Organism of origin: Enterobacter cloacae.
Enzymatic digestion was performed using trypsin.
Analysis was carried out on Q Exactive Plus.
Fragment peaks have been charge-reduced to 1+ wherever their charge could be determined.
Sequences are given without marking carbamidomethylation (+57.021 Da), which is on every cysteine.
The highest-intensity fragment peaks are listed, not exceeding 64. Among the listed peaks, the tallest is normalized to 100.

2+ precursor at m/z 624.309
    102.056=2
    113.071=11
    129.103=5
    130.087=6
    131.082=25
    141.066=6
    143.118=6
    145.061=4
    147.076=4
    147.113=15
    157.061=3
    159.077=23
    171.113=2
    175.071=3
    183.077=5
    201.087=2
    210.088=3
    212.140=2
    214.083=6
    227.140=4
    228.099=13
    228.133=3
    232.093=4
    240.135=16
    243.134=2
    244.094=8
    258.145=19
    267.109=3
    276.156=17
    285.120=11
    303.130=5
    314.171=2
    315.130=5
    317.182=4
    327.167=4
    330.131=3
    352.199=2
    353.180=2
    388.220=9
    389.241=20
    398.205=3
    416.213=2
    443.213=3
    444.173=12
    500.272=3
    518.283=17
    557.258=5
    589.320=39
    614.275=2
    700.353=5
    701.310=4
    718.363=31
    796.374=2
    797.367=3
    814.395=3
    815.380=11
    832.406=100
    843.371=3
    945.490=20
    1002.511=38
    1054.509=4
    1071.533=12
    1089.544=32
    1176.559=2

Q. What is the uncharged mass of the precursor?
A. 1246.603 Da, which is the difference m/z − 1.00728 multiplied by 2.

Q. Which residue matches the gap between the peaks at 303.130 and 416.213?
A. The match is leucine or isoleucine (L/I): gap 113.083, residue mass 113.084.

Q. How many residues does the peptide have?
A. Number of residues: 12.

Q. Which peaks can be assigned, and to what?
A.
y1 +K: 147.113
y2 +E: 276.156
y3 +I: 389.241
y4 +E: 518.283
y5 +A: 589.320
y6 +E: 718.363
y7 +N: 832.406
y8 +L: 945.490
y9 +G: 1002.511
y10 +S: 1089.544
b2 +AS: 159.077
b4 +SG: 303.130
b5 +L: 416.213
y1-H2O: 129.103
y1-NH3: 130.087
y2-H2O: 258.145
y4-H2O: 500.272
y6-H2O: 700.353
y7-H2O: 814.395
y7-NH3: 815.380
y10-H2O: 1071.533
b2-H2O: 141.066
b3-H2O: 228.099
b4-H2O: 285.120
b5-H2O: 398.205
a2: 131.082
a5: 388.220
int. GL-CO: 143.118
int. SG: 145.061
int. SS-CO: 147.076
int. SS-H2O: 157.061
int. GL: 171.113
int. SS: 175.071
int. EA-H2O: 183.077
int. EA: 201.087
int. SSG-H2O: 214.083
int. LN: 228.133
int. SSG: 232.093
int. EI: 243.134
int. NE: 244.094
int. AEI: 314.171
int. NEA: 315.130
int. EAE: 330.131
int. EAEI: 443.213
int. NEAE: 444.173
E immonium: 102.056

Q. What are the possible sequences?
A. ASSGLNEAEIEK
Certainty: confident, 99%
Close rivals: none found

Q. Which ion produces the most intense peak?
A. The annotation at m/z 832.406 is y7, which stands for the last 7 residues (NEAEIEK), charge 1+.

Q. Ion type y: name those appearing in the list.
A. y1, y2, y3, y4, y5, y6, y7, y8, y9 and y10.

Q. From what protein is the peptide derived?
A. Chaperone protein DnaK (dnaK, A0A156Q0I9), residues 503 to 514.

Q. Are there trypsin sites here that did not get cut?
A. Count: 0.